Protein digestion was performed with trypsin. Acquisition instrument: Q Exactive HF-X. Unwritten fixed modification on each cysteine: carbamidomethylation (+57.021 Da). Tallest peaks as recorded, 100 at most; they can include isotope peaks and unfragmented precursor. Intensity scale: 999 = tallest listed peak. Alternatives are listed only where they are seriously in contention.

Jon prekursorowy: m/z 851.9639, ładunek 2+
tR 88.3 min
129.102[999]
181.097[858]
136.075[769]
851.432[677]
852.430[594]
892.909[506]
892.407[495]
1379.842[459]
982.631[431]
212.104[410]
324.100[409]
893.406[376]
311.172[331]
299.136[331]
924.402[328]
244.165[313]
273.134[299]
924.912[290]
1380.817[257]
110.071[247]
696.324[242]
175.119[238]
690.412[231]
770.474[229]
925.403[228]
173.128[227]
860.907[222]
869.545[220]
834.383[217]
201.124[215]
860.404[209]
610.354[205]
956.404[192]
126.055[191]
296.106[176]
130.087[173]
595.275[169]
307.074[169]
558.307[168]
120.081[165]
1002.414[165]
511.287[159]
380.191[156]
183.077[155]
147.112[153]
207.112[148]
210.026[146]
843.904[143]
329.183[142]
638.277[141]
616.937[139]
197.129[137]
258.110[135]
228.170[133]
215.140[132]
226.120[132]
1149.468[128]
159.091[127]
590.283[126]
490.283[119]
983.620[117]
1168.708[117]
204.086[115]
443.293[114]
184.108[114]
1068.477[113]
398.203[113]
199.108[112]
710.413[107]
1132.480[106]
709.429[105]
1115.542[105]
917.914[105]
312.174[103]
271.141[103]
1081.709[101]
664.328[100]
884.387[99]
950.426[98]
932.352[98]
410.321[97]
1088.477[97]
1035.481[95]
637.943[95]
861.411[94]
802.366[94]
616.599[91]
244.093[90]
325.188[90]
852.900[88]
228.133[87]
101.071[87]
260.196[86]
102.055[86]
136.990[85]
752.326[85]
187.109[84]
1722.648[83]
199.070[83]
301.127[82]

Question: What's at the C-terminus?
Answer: Lysine, symbol K.

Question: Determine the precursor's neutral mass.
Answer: Multiplying (m/z − 1.00728) by 2 gives a neutral mass of 1701.913 Da.

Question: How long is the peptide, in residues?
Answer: 15 residues.

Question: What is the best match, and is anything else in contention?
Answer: YCPNSVLVVIDAKPK
ID confidence: very high
Not ruled out: none found

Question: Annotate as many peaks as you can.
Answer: y1 +K = 147.112, y2 +P = 244.165, y4 +AK = 443.293, y7 +VID = 770.474, y8 +V = 869.545, y9 +L = 982.631, y10 +V = 1081.709, y11 +S = 1168.708, y13 +PN = 1379.842, y13²⁺ = 690.412, b2 +YC = 324.100, b7 = 834.383, y1-H2O = 129.102, y1-NH3 = 130.087, a2 = 296.106, PNS internal = 299.136, PNSV internal = 398.203, PNSVL internal = 511.287, PNSVLV internal = 610.354, Y immonium = 136.075

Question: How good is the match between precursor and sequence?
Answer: Error +0.5 ppm vs. calculated m/z 851.9635.

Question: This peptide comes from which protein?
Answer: 26S proteasome non-ATPase regulatory subunit 7 (DPMN_169920, A0A9D4DWX2, Dreissena polymorpha), residues 118 to 132.